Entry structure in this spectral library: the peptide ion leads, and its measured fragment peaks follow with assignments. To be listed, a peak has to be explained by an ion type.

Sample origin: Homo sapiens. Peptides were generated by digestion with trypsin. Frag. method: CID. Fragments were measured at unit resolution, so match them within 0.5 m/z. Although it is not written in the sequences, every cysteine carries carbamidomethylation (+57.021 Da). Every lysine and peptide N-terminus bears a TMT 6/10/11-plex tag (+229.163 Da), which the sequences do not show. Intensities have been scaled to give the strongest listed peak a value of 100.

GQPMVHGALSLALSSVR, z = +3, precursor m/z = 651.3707
504.18: 56% (b8++)
561.04: 100% (y5 or b9++)
595.31: 59% (b10-H2O++)
604.56: 41% (b10++)
606.03: 63% (y12++)
632.19: 48% (y6)
696.61: 52% (b12++)
742.24: 65% (b5)
743.27: 33% (b5 isotope)
745.17: 35% (y7)
832.23: 38% (y8)
833.25: 47% (y16++)
1073.50: 59% (y11)
Posterior probability: 0.99

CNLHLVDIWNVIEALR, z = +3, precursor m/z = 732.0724
377.91: 43% (b4++)
434.53: 39% (b5++)
484.25: 11% (b6++)
488.28: 10% (y4)
504.23: 5% (b2)
541.53: 100% (b7++)
597.76: 18% (b8++)
601.26: 18% (y5)
602.24: 9% (y5 isotope)
617.27: 19% (b3)
618.38: 8% (b3 isotope)
691.06: 11% (b9++)
700.31: 9% (y6)
720.85: 7% (y12++)
748.23: 22% (b10++)
754.18: 8% (b4)
797.77: 32% (b11++)
814.36: 22% (y7)
815.35: 13% (y7 isotope)
854.43: 8% (b12++)
918.97: 9% (b13++)
954.34: 8% (b14++)
1000.45: 24% (y8)
1001.62: 35% (b15-H2O++)
1113.57: 5% (y9)
1228.56: 9% (y10)
Posterior probability: 0.99

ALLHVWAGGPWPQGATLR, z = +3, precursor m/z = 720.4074
332.84: 43% (b4++)
382.41: 33% (b5++)
442.22: 13% (y4-H2O)
475.46: 38% (b6++)
511.02: 100% (b7++)
527.33: 31% (b3)
567.66: 31% (b9++)
664.22: 29% (b4)
699.05: 27% (y13++)
709.52: 48% (b11++)
739.78: 22% (y14-NH3++ or y14-H2O++)
742.24: 57% (y7)
743.30: 33% (y7 isotope)
758.26: 75% (b12++)
1025.44: 24% (y9)
1082.51: 15% (y10)
1139.49: 29% (y11)
1210.49: 15% (y12)
Posterior probability: 0.99